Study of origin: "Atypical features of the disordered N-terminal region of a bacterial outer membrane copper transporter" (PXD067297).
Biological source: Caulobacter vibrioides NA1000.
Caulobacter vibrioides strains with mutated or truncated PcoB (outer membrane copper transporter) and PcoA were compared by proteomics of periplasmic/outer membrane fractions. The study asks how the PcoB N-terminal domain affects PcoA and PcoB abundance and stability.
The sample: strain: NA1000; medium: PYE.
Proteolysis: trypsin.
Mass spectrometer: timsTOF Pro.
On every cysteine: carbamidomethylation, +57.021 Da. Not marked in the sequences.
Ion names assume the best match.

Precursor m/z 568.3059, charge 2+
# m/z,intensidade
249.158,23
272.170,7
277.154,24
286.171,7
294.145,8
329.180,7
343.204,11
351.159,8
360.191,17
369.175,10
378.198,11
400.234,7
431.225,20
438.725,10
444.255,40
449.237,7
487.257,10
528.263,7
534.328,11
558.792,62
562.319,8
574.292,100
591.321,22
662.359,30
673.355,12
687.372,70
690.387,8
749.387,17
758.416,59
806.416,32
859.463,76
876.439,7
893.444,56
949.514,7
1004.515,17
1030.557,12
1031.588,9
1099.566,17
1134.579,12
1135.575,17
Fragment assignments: 343.204 = y3 | 400.234 = y4 | 487.257 = y5 | 574.292 = y6 | 687.372 = y7 | 758.416 = y8 | 859.463 = y9 | 277.154 = b2 | 378.198 = b3 | 449.237 = b4 | 562.319 = b5 | 949.514 = b9 | 1004.515 = y10-H2O | 360.191 = b3-H2O | 431.225 = b4-H2O | 249.158 = a2 | 534.328 = a5
Ranked matches:
  LYTALSSGRPA (0.99)
Modifications: none
Intensity explained: 54%
Bond coverage: 8 of 10
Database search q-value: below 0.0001
Source protein: N-carbamoylputrescine amidase (CCNA_00212, A0A0H3C689)
Location: 282-292
Protein's organism: Caulobacter vibrioides
Measured neutral mass: 1134.597 Da
Specificity: one end was not made by the enzyme